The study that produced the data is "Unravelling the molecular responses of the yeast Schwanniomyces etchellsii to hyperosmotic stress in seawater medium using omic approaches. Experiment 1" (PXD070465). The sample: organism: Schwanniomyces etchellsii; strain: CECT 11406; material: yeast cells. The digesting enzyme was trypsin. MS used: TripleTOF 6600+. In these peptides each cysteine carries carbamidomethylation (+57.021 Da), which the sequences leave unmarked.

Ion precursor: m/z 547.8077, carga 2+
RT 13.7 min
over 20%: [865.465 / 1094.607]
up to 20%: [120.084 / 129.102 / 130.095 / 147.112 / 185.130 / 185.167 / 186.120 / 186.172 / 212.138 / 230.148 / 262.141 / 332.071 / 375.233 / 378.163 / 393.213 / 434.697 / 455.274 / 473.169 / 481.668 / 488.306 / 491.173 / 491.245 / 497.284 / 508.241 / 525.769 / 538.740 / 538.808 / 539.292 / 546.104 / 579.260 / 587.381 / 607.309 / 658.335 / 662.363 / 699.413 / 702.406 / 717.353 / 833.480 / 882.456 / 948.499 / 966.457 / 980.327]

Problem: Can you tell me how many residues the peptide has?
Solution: Number of residues: 9.

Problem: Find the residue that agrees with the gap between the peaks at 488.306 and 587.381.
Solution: The distance between the peaks is 99.075, which fits the residue mass of valine (V), 99.068.

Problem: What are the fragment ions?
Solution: y1 147.112, y2 262.141, y4 488.306, y5 587.381, y6 702.406, y7 865.465, y8²⁺ 497.284, b2 230.148, b3 393.213, b4 508.241, b5 607.309, b7 833.480, b8 948.499, y1-H2O 129.102, b2-H2O 212.138, prec-H2O²⁺ 538.808, prec-NH3²⁺ 539.292, prec 1094.607, int YDV 378.163

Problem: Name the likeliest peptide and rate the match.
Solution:
1. TKYDVLIDK (0.99)

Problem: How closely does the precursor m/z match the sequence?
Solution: The calculated m/z comes out at 547.8082, for an error of -1.0 ppm.

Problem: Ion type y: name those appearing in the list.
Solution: y1, y2, y4, y5, y6, y7 and y8.

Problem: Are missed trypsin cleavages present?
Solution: Missed sites: 1, after K2.